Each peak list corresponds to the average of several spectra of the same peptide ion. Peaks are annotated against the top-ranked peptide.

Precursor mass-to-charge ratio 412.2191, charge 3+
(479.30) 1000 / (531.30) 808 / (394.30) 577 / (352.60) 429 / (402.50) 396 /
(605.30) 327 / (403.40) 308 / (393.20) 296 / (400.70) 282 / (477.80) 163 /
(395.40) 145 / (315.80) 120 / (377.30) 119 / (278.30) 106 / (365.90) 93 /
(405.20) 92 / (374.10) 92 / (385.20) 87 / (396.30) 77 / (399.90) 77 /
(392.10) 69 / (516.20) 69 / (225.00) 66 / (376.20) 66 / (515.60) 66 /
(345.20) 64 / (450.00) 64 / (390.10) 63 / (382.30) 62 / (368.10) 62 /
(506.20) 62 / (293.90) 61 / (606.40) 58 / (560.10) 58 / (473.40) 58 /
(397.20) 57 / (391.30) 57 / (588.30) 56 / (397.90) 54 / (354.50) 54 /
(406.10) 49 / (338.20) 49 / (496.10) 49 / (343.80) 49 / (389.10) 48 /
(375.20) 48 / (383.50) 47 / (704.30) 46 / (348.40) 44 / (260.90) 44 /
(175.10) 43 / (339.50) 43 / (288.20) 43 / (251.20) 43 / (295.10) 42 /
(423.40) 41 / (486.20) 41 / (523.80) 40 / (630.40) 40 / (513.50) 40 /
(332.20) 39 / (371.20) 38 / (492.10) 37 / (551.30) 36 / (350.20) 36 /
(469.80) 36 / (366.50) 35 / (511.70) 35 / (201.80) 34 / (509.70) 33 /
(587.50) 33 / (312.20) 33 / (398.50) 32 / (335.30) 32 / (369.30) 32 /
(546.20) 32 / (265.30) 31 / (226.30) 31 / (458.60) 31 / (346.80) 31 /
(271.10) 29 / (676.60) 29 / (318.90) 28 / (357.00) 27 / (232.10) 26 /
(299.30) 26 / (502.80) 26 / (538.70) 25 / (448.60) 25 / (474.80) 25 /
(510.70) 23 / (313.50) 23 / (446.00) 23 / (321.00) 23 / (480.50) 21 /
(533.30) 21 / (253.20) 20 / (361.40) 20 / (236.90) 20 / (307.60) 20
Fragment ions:
m/z 175.10: y1 +R
m/z 288.20: y2 +L
m/z 402.50: y3 +N
m/z 531.30: y4 +E
m/z 630.40: y5 +V
m/z 315.80: y5(2+)
m/z 392.10: b3 +DYL
m/z 506.20: b4 +N
m/z 605.30: b5 +V
m/z 704.30: b6 +V
m/z 352.60: b6(2+)
m/z 385.20: y3-NH3
m/z 374.10: b3-H2O
m/z 606.40: b5 isotope
Matches:
  DYLNVVENLR: 99%
Intensity explained: 30% | Protein match: Sulfate adenylyltransferase (sua1, P78937) | Residues: 59-68 | Organism: Schizosaccharomyces pombe | Order not fixed by the main ion series: D1-L3

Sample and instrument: Species sampled: Schizosaccharomyces pombe. MS/MS fragmentation: CID. MS2 resolution: low (0.5 m/z tolerance).